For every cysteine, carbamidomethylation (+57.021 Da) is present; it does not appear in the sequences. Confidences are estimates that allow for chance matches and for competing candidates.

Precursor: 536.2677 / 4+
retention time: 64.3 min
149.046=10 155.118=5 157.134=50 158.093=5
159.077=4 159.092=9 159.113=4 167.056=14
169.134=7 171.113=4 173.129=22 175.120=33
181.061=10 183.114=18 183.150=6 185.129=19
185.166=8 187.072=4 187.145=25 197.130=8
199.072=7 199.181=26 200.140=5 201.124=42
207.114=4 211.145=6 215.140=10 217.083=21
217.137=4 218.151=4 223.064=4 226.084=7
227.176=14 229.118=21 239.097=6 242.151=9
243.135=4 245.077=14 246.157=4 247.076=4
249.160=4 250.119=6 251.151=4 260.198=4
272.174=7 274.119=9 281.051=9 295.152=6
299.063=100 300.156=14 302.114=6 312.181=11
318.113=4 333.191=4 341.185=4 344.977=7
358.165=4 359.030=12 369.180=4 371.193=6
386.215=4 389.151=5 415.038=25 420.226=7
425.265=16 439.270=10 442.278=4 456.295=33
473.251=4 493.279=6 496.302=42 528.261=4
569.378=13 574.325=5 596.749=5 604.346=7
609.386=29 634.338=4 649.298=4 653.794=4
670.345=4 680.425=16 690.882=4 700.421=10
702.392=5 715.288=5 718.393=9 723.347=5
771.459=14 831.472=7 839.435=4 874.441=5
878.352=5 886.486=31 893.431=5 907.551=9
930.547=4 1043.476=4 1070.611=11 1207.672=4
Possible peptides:
#1 IDENYDNAHYNLAIALHR, probability 99%
Calculated mass: 2141.0290 Da; Precursor error: +5.9 ppm; Bond coverage: 11 of 17; Neutral mass: 2141.042 Da
Ions assigned:
- 175.120: y1+
- 312.181: y2+
- 425.265: y3+
- 496.302: y4+
- 609.386: y5+
- 680.425: y6+
- 907.551: y8+
- 1070.611: y9+
- 1207.672: y10+
- 604.346: y10++
- 229.118: b2+
- 358.165: b3+
- 158.093: y1-NH3+
- 295.152: y2-NH3+
- 201.124: a2+
- 528.261: int HYNL

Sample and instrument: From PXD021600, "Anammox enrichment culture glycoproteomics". Organisms in this study: Candidatus Kuenenia stuttgartensis and Candidatus Brocadia sapporoensis. Protease: trypsin. Peptides were fragmented with HCD and the spectra were recorded on Q Exactive.